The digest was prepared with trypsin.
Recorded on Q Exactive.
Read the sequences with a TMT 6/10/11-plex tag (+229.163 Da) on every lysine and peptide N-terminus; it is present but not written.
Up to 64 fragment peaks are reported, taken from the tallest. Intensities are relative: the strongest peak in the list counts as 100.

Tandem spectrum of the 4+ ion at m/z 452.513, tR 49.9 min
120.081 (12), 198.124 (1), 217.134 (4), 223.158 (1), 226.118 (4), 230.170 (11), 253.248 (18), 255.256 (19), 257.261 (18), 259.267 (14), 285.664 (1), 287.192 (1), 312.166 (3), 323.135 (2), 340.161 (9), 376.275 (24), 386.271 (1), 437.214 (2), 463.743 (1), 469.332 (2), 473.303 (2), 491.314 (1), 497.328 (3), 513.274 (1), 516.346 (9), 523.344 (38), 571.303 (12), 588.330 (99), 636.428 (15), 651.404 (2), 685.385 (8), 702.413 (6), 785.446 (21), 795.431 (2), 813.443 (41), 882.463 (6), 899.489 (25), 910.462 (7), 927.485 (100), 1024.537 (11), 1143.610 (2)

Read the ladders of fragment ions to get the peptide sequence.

The neutral mass is 1806.023 Da for the 4+ precursor at m/z 452.513.

With water plus a proton (19.018) as the starting point, the y ladder from the C-terminus reads:
y1 376.275: +357.257 = K(+229.16)
y2 523.344: +147.069 = F
y3 636.428: +113.084 = L/I
Interval from the last y ion to the full peptide (MH+): 1170.60 = a stretch of undetermined residues

In the b series, reading runs from the N-terminus and begins at a proton (1.007):
b1 386.271: +385.264 = R with the terminal +229.16
b2 473.303: +87.032 = S
b3 588.330: +115.027 = D
b4 685.385: +97.055 = P
b5 813.443: +128.058 = Q
b6 927.485: +114.042 = N
b7 1024.537: +97.052 = P

From b 1024.537, y 636.428 and the neutral mass: 147.07 = F

The peptide that matches is RSDPQNPFIFK, with a calculated mass of 1806.019 Da. The masses do not tell L from I, so that choice is not read from the ladders.

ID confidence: confident, 99%
Interpreted peaks: 120.081 [immonium F] | 198.124 [internal-PQ-CO] | 226.118 [internal-PQ] | 230.170 [cleaved tag] | 285.664 [b3-H2O++] | 340.161 [internal-PQN] | 376.275 [y1] | 386.271 [b1] | 437.214 [internal-PQNP] | 473.303 [b2] | 523.344 [y2] | 571.303 [b3-NH3] | 588.330 [b3] | 636.428 [y3] | 685.385 [b4] | 785.446 [a5] | 795.431 [b5-H2O] | 813.443 [b5] | 899.489 [a6] | 910.462 [b6-NH3] | 927.485 [b6] | 1024.537 [b7]